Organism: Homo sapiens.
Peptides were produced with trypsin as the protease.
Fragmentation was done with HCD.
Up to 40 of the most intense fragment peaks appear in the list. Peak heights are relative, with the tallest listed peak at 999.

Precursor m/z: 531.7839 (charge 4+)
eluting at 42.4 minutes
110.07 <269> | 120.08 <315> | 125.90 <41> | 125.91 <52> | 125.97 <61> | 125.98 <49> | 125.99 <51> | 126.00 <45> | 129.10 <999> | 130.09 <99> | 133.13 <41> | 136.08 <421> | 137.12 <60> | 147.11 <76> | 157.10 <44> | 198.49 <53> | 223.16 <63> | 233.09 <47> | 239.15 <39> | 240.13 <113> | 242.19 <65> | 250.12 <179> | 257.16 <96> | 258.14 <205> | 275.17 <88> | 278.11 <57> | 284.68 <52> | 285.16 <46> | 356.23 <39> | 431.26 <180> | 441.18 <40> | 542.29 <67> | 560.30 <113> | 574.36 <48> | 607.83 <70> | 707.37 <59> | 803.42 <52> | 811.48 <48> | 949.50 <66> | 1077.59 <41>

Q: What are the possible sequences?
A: LKNYYEVHKELFEGVQK
Estimated probability: 0.99
Not ruled out: nothing close

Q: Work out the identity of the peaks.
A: 110.07 imm. H | 120.08 imm. F | 129.10 y1-H2O | 130.09 y1-NH3 | 136.08 imm. Y | 147.11 y1 | 157.10 internal-GV | 242.19 b2 | 250.12 internal-NY-CO | 257.16 y2-H2O | 258.14 y2-NH3 | 275.17 y2 | 278.11 internal-NY | 285.16 internal-GVQ | 356.23 b3 | 431.26 y4 | 441.18 internal-NYY | 542.29 y5-H2O | 560.30 y5 | 607.83 y10^2 | 707.37 y6 | 803.42 y13^2 | 949.50 y8 | 1077.59 y9